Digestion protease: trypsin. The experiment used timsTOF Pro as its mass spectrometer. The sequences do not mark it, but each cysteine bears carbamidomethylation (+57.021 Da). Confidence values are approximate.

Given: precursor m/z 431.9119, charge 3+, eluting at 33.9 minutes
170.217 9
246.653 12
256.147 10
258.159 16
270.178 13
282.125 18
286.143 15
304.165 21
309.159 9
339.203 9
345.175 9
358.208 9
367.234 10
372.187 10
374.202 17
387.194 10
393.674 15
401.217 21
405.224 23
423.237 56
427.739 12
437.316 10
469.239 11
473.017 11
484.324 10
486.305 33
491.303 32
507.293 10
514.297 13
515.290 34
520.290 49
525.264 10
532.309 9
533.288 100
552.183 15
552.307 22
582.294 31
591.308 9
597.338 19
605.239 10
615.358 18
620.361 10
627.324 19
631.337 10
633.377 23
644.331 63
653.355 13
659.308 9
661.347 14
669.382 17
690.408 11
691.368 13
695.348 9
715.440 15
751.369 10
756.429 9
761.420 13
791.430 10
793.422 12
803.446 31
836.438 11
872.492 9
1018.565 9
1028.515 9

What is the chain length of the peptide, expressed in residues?
The peptide is 11 residues long.

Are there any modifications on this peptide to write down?
No, none.

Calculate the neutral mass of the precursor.
First m/z − 1.00728, then × 3: 1292.714 Da.

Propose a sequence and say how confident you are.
{"FKFPLQTPTSK": "confident"}

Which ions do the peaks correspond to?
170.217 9 unassigned
246.653 12 unassigned
256.147 10 unassigned
258.159 16 b2-H2O
270.178 13 unassigned
282.125 18 unassigned
286.143 15 unassigned
304.165 21 unassigned
309.159 9 unassigned
339.203 9 int. PLQ
345.175 9 unassigned
358.208 9 int. FPL
367.234 10 unassigned
372.187 10 unassigned
374.202 17 unassigned
387.194 10 unassigned
393.674 15 unassigned
401.217 21 unassigned
405.224 23 b3-H2O
423.237 56 b3
427.739 12 y8-NH3^2
437.316 10 unassigned
469.239 11 unassigned
473.017 11 unassigned
484.324 10 unassigned
486.305 33 int. KFPL
491.303 32 unassigned
507.293 10 unassigned
514.297 13 unassigned
515.290 34 y5-H2O
520.290 49 b4
525.264 10 unassigned
532.309 9 unassigned
533.288 100 y5
552.183 15 unassigned
552.307 22 unassigned
582.294 31 unassigned
591.308 9 unassigned
597.338 19 unassigned
605.239 10 unassigned
615.358 18 b5-H2O
620.361 10 unassigned
627.324 19 unassigned
631.337 10 unassigned
633.377 23 b5
644.331 63 y6-NH3
653.355 13 unassigned
659.308 9 unassigned
661.347 14 y6
669.382 17 unassigned
690.408 11 unassigned
691.368 13 unassigned
695.348 9 unassigned
715.440 15 unassigned
751.369 10 unassigned
756.429 9 y7-H2O
761.420 13 b6
791.430 10 unassigned
793.422 12 unassigned
803.446 31 unassigned
836.438 11 unassigned
872.492 9 unassigned
1018.565 9 y9
1028.515 9 unassigned